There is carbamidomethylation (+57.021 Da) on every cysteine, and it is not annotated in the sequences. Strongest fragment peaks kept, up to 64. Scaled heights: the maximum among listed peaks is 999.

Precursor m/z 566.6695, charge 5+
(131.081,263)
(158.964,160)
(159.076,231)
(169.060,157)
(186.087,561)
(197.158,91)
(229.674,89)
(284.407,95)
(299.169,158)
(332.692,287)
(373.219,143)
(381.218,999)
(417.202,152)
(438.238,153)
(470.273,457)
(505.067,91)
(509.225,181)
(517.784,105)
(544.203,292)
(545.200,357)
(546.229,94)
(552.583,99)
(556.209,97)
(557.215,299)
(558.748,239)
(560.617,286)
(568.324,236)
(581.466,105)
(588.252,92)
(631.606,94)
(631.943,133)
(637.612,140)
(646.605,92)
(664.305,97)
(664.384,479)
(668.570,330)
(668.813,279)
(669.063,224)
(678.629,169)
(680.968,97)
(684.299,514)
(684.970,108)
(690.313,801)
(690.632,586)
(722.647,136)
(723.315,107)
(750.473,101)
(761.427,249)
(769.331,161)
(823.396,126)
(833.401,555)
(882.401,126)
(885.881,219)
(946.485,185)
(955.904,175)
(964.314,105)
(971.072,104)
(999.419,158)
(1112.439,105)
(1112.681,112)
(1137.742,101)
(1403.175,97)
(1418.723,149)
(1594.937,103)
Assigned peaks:
y3	373.219
y4	470.273
y6	664.384
y6++	332.692
y7	761.427
y7++	381.218
y8++	438.238
b2	159.076
b17++	885.881
b20+++	690.313
b21+++	722.647
y18-H2O++	946.485
b11-H2O++	558.748
a2	131.081
Peptide matches:
1. ASSSFHESSLTSSTHSHPSNPPPPPTR (probable, 90%)
Mods: none; Monoisotopic mass: 2828.3114 Da; Matched intensity: 35%; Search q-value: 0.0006; Organism: Schizosaccharomyces pombe

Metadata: Organism: Schizosaccharomyces pombe. Sample conditions: strain: h- cwf28-TAP::KanMX4; genotype: Cwf28 C-terminally TAP-tagged; material: tandem affinity purification eluate from cells; treatment: bait: Cwf28-TAP; medium: YE + 5S, 32 °C; extract: tandem affinity purification, tryptic digest. The protein sample was treated with trypsin for digestion. Fragmentation was carried out by HCD, with LTQ Orbitrap Elite as the instrument.